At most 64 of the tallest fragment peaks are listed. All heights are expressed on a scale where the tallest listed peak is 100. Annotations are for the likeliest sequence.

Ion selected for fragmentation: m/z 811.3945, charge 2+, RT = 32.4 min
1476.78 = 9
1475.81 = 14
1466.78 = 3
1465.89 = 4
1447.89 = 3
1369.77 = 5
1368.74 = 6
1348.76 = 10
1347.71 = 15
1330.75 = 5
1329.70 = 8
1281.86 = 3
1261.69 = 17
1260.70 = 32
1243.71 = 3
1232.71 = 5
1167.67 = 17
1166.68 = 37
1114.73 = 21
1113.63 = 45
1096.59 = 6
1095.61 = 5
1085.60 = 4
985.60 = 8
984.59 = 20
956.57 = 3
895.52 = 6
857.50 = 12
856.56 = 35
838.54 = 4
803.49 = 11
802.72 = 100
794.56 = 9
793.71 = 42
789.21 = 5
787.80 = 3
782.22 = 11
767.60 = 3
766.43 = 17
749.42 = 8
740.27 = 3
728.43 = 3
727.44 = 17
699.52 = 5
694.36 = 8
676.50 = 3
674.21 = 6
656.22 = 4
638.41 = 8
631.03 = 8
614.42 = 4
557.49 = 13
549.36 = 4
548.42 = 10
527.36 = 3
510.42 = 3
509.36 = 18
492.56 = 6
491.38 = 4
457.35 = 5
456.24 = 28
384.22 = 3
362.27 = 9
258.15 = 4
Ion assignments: {"362.27": "y3", "638.41": "y5", "766.43": "y6", "895.52": "y7", "1166.68": "y10", "1368.74": "y12", "1465.89": "y13", "456.24": "b4", "527.36": "b5", "614.42": "b6", "727.44": "b7", "856.56": "b8", "984.59": "b9", "1113.63": "b10", "557.49": "b10++", "1260.70": "b11", "631.03": "b11++", "1347.71": "b12", "1475.81": "b13", "258.15": "y2-NH3", "491.38": "y4-H2O", "749.42": "y6-NH3", "838.54": "b8-H2O", "1096.59": "b10-NH3", "1243.71": "b11-NH3", "1329.70": "b12-H2O", "699.52": "a7", "956.57": "a9", "1085.60": "a10", "1232.71": "a11", "509.36": "y4 or b5-H2O", "548.42": "y9++ or b10-H2O++", "802.72": "precursor-H2O++", "457.35": "b4 M+1", "728.43": "b7 M+1", "767.60": "y6 M+1", "857.50": "b8 M+1", "985.60": "b9 M+1", "1114.73": "b10 M+1", "1167.67": "y10 M+1", "1261.69": "b11 M+1", "1348.76": "b12 M+1", "1369.77": "y12 M+1", "1466.78": "y13 M+1", "1476.78": "b13 M+1"}
Ranked matches: {"RPSDASLEQEFSQK": "99%"}
Mods: none
Formula: C68H108N20O26
Precursor mass error: +0.1 ppm
Backbone bonds with an ion: 12 of 13
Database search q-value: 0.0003
Neutral mass: 1620.774 Da
Residues whose order the peaks leave open: S3-D4

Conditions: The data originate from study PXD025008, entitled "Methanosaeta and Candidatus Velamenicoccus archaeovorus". Recorded for this sample: run type: fraction series; organism: Methanosaeta and Candidatus Velamenicoccus archaeovorus (enrichment culture); material: cells; medium: methanogenic medium with limonene as carbon source; fraction: gel slice 10. Proteins were cut into peptides with trypsin. Tandem mass spectra were obtained on LTQ Orbitrap Velos by means of CID fragmentation. The fragment scans are low resolution (about ±0.5 m/z).